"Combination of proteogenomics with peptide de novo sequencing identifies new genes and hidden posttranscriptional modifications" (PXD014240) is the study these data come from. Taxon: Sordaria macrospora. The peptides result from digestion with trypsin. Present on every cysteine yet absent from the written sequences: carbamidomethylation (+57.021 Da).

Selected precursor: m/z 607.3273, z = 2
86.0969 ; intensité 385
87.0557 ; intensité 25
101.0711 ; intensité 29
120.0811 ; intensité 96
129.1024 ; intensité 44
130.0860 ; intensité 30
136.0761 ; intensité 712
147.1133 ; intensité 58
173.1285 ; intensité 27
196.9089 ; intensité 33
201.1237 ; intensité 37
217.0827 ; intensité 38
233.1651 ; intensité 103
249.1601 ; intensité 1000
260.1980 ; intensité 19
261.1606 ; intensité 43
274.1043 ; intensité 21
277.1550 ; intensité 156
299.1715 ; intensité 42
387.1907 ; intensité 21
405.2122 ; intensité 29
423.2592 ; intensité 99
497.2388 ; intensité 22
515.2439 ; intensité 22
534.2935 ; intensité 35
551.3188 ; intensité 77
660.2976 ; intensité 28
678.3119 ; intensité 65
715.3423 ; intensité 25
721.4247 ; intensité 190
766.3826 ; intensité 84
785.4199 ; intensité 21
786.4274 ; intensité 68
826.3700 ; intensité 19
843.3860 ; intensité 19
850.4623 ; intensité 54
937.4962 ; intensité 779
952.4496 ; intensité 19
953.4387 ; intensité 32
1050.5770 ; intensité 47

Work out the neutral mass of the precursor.
The neutral mass is 1212.640 Da, from (m/z − 1.00728) × 2.

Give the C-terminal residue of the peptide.
Lysine, K.

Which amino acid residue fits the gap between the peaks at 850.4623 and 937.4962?
The match is serine (S): gap 87.0339, residue mass 87.0320.

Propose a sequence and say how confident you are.
YISEGIQYLK
Reliability: 0.99
Could also be: none in contention

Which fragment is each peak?
86.0969 immonium L/I; 101.0711 immonium Q; 129.1024 y1-18; 130.0860 y1-17; 136.0761 immonium Y; 147.1133 y1; 173.1285 int IS-28; 201.1237 int IS; 217.0827 int SE; 249.1601 a2; 260.1980 y2; 274.1043 int SEG; 277.1550 b2; 299.1715 int GIQ; 387.1907 int ISEG; 405.2122 int IQY; 423.2592 y3; 534.2935 y4-17; 551.3188 y4; 721.4247 y6; 850.4623 y7; 937.4962 y8; 1050.5770 y9

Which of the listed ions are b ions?
b2.

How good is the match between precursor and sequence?
+0.8 ppm, based on a calculated m/z of 607.3268.

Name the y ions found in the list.
y1, y2, y3, y4, y6, y7, y8 and y9.